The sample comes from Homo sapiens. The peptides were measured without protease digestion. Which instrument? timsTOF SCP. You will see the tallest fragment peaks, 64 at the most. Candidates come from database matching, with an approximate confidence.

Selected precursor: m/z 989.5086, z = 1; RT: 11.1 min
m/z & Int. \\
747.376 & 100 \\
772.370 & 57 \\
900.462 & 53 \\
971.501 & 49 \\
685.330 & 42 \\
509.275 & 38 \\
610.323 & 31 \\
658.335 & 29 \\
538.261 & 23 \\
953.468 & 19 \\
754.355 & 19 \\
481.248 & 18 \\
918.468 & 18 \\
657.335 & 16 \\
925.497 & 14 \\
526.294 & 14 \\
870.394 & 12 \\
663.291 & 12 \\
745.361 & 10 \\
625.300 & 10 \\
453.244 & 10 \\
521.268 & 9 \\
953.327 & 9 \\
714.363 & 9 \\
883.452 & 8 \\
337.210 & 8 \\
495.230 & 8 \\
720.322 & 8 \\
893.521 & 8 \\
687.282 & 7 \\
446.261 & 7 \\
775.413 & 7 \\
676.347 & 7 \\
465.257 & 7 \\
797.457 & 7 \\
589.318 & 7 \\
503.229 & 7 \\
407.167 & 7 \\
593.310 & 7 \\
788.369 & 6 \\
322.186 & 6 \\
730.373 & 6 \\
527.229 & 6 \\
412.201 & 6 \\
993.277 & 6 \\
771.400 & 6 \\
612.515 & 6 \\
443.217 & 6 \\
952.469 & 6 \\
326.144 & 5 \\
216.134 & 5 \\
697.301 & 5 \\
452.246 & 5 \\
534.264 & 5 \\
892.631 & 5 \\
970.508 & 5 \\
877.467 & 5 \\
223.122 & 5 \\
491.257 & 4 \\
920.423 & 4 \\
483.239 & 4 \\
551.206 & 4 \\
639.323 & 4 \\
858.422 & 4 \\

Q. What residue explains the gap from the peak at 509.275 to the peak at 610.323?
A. Subtraction gives 101.048, which matches the residue mass of threonine (T) (101.048).

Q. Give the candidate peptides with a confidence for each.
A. LEHTGFSKA, probability 99%

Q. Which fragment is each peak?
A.
452.25	y4
509.28	y5
610.32	y6
747.38	y7
481.25	b4
538.26	b5
685.33	b6
772.37	b7
900.46	b8
491.26	y5-H2O
593.31	y6-NH3
730.37	y7-NH3
858.42	y8-H2O
754.36	b7-H2O
883.45	b8-NH3
453.24	a4
657.34	a6
971.50	precursor-H2O
216.13	internal-SK

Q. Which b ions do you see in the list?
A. b4, b5, b6, b7 and b8.

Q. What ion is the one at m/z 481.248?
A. Peak at m/z 481.248, assigned b4: the first 4 residues (LEHT), charge 1+.

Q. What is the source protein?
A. Iron-responsive element-binding protein 2 (IREB2, P48200), residues 395 to 403.

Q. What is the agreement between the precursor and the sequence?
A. Theory gives m/z 989.5051; the error is then +3.6 ppm.